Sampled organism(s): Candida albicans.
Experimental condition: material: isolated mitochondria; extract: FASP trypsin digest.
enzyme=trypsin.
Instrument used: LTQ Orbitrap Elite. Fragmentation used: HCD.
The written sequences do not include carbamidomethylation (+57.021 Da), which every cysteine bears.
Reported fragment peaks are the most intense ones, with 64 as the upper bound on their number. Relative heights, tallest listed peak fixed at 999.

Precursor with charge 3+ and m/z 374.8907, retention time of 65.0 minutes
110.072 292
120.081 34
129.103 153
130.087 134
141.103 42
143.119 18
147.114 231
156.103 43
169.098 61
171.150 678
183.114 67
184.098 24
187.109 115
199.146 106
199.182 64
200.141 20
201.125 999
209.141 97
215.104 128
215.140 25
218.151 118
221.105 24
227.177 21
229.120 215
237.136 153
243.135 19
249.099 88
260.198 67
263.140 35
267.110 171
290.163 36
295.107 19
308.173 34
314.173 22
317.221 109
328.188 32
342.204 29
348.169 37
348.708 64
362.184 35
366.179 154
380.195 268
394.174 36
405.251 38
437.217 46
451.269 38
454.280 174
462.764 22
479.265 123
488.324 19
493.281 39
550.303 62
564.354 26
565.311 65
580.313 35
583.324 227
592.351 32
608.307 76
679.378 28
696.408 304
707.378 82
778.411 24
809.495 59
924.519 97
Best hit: VVDLLEHVAK
Certainty: firm, 99%
Alternative assignments: none found
PTMs: none; Backbone bonds with an ion: 8 of 9; Protein's organism: Candida albicans; Observed mass: 1121.650 Da; Stretches of unproven order: none
Peak identities:
201.125	y2-17
171.150	a2
696.408	y6
110.072	immonium H
380.195	internal-LEH
147.114	y1
583.324	y5
229.120	internal-DL
454.280	y4
267.110	internal-EH
366.179	internal-EHV
129.103	y1-18
237.136	internal-HV
130.087	y1-17
215.104	internal-VD
479.265	internal-LEHV
218.151	y2
187.109	internal-VD-28
317.221	y3
199.146	b2
209.141	internal-HV-28
924.519	y8
249.099	internal-EH-18
565.311	y5-18
348.708	y6^2+
199.182	internal-LL-28
809.495	y7
437.217	internal-EHVA
493.281	internal-LLEH
405.251	y7^2+
348.169	internal-EHV-18
362.184	internal-LEH-18
308.173	internal-HVA
328.188	internal-VDL
342.204	internal-DLL
679.378	y6-17
215.140	internal-LE-28
462.764	y8^2+
314.173	b3
227.177	internal-LL
200.141	y2-18
243.135	internal-LE